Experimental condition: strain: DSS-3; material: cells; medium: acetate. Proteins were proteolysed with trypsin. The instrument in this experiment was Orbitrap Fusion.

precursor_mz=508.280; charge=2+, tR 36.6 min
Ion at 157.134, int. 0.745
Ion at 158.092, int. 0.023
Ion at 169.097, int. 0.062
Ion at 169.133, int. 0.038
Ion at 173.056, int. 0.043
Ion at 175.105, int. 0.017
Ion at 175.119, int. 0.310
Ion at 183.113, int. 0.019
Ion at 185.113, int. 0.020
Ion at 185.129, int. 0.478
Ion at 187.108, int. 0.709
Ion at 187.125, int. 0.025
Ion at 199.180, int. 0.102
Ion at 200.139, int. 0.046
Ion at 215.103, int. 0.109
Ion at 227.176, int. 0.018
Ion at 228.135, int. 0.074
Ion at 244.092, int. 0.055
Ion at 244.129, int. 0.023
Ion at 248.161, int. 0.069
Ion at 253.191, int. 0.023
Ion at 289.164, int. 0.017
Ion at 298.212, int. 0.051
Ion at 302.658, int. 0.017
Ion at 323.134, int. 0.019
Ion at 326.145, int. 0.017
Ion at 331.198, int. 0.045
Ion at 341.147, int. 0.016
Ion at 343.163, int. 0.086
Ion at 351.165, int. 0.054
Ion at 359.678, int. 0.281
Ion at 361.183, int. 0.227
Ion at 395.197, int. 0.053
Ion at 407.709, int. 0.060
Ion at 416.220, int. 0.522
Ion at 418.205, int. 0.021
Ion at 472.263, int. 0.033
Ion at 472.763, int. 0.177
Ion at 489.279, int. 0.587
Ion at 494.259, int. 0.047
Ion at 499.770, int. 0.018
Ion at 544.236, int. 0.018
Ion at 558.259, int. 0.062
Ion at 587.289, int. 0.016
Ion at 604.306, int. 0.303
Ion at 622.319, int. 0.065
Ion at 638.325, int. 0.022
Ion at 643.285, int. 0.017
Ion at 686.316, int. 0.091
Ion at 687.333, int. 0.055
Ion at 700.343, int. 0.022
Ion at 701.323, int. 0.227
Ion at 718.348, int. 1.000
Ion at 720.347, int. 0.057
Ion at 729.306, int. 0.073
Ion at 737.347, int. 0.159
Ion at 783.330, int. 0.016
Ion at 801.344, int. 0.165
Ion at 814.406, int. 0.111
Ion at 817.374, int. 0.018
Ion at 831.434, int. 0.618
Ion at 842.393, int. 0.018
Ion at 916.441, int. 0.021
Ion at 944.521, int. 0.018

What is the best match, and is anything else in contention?
ALINDKGER
Match confidence: 0.99

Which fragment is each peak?
- 175.119: y1
- 361.183: y3
- 489.279: y4
- 604.306: y5
- 302.658: y5^2
- 718.348: y6
- 359.678: y6^2
- 831.434: y7
- 416.220: y7^2
- 944.521: y8
- 472.763: y8^2
- 185.129: b2
- 298.212: b3
- 158.092: y1-NH3
- 700.343: y6-H2O
- 701.323: y6-NH3
- 351.165: y6-NH3^2
- 814.406: y7-NH3
- 407.709: y7-NH3^2
- 157.134: a2
- 499.770: parent-NH3^2
- 199.180: internal LI-CO
- 200.139: internal IN-CO
- 227.176: internal LI
- 228.135: internal IN
- 244.129: internal DK
- 343.163: internal IND

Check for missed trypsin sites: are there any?
No cut occurred after K6, so the count is 1.

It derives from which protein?
Translation initiation factor IF-2 (infB, Q5LWL4, Ruegeria pomeroyi), residues 552 to 560.

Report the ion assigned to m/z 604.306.
The identity of the m/z 604.306 peak is y5: the last 5 residues (DKGER), charge 1+.

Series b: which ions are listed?
b2 and b3.